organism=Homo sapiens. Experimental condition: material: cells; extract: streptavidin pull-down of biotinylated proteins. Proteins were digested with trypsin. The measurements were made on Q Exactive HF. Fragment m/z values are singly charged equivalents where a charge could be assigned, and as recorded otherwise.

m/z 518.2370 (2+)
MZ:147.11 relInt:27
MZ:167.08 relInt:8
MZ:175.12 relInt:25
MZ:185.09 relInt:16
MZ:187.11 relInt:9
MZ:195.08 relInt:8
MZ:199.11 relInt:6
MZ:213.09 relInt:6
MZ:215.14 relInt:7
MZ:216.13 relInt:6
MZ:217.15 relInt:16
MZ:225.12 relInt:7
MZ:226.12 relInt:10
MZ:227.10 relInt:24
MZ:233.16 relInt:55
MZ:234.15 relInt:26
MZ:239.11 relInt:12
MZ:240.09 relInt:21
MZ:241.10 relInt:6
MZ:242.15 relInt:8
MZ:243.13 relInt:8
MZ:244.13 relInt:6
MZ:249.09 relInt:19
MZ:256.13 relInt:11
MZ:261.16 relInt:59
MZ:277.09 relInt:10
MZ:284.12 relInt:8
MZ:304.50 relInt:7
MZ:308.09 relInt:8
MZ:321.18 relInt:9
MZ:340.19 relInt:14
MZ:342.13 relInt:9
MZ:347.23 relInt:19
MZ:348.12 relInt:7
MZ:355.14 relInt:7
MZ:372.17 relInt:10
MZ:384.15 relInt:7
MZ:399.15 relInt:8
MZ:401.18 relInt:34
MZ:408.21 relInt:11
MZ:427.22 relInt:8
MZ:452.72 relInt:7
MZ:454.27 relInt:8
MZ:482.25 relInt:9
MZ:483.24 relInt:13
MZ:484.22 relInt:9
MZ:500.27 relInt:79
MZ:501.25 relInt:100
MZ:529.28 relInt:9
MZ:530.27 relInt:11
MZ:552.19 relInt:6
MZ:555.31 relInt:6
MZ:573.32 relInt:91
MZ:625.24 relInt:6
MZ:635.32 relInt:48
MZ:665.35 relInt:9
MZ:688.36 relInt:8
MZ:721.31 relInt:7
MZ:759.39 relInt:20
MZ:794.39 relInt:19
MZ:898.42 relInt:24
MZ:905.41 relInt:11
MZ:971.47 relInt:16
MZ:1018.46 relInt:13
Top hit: M(+15.99)EADPELSK
Conf.: 99%
Chemical formula: C42H70N10O18S
Calculated mass: 1034.4590 Da
Bonds covered: 6 of 8
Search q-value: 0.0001
Organism: Homo sapiens
Measured neutral mass: 1034.459 Da
Matched peaks:
mz,ion
147.11,y1
213.09,b2-CH4SO
216.13,y2-H2O
234.15,y2
249.09,a2
277.09,b2
284.12,b3-CH4SO
340.19,internal PEL
342.13,internal DPE
347.23,y3
348.12,b3
399.15,b4-CH4SO
427.22,internal PELS
555.31,y5-H2O
573.32,y5
625.24,b6-CH4SO
759.39,y7